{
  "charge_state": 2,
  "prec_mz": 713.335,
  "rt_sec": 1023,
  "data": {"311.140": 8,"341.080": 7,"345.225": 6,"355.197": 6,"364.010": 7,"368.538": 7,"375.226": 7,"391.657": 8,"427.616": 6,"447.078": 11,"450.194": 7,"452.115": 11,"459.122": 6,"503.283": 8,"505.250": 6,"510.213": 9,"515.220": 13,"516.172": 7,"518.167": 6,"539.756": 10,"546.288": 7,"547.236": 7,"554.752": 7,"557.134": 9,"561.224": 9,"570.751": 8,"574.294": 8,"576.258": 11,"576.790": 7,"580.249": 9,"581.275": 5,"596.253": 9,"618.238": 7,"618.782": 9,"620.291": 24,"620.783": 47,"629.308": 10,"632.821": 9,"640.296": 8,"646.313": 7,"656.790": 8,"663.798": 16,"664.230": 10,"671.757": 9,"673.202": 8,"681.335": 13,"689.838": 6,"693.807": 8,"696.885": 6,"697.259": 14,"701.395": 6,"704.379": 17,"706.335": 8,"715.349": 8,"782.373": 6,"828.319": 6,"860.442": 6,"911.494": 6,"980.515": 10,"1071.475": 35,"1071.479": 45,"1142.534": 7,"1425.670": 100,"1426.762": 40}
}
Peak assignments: 375.226 [y3+], 1071.479 [y9+], 1142.534 [y10+], 620.291 [y11++], 663.798 [y12++], 355.197 [b4+], 640.296 [b12++], 1425.670 [precursor+]
Shortlist:
1. VSPAPEHM(ox)ADIDK, 90%
Matched intensity: 28%
Cleavages seen: 6 of 12
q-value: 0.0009
From protein: UDP-2,3-diacylglucosamine pyrophosphatase LpxI (lpxI, Q9A716)
Measured neutral mass: 1424.655 Da
Order not fixed by the main ion series: P5-D10, I11-D12

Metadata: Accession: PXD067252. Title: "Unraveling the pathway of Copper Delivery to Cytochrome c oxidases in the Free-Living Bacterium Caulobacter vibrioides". The sample derives from Caulobacter vibrioides NA1000. Sample conditions: strain: NA1000; material: whole cells. The proteins had been digested by trypsin. Instrument: timsTOF Pro.